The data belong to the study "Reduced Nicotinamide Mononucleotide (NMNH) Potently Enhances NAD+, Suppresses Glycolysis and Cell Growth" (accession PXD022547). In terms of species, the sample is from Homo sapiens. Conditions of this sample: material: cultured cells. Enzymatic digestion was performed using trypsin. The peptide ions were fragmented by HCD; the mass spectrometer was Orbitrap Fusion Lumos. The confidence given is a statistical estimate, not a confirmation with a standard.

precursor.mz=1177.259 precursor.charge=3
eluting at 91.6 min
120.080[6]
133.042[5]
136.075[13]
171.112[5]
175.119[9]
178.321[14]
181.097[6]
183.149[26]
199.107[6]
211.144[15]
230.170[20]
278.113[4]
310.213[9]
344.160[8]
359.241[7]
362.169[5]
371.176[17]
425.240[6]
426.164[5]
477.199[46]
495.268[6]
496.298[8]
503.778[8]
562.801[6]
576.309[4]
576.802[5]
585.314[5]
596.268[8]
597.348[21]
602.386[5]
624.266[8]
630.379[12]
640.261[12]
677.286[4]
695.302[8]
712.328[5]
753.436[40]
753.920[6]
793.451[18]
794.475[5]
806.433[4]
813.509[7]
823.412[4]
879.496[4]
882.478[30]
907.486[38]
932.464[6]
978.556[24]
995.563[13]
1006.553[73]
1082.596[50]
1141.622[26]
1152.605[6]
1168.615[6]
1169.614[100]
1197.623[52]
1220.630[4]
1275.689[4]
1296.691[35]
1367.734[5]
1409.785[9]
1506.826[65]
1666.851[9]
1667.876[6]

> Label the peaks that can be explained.
immonium F	120.080
immonium C(cam)	133.042
immonium Y	136.075
internal PT-CO	171.112
y1	175.119
internal PT-H2O	181.097
internal PI-CO	183.149
internal PT	199.107
internal PI	211.144
intact tag	230.170
internal YN	278.113
internal PIV	310.213
internal YPT-H2O	344.160
y3	359.241
internal YPT	362.169
internal C(+57.02)PI	371.176
internal PIVD	425.240
internal YDF	426.164
internal PTYD	477.199
b7-NH3 2+	495.268
y4	496.298
b7 2+	503.778
b8-H2O 2+	576.309
b8-NH3 2+	576.802
b8 2+	585.314
y5	597.348
a4	602.386
internal PTYDF	624.266
b4	630.379
internal PTYDFA	695.302
y7	753.436
y14 2+	753.920
b5	793.451
b12 2+	823.412
y8	882.478
b6	907.486
b14 2+	932.464
a7	978.556
y9	995.563
b7	1006.553
y10	1082.596
a8	1141.622
b8	1169.614
y11	1197.623
y12	1296.691
y13	1409.785
y14	1506.826
y15	1666.851

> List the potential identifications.
TGNK(+229.16)YNVYPTYDFAC(+57.02)PIVDSIEGVTHALR
Confidence in the match: confident

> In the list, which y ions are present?
y1, y3, y4, y5, y7, y8, y9, y10, y11, y12, y13, y14 and y15.

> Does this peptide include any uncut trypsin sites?
1 in total, after K4.

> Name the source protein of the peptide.
Bifunctional glutamate/proline--tRNA ligase (EPRS1, P07814), residues 367 to 395.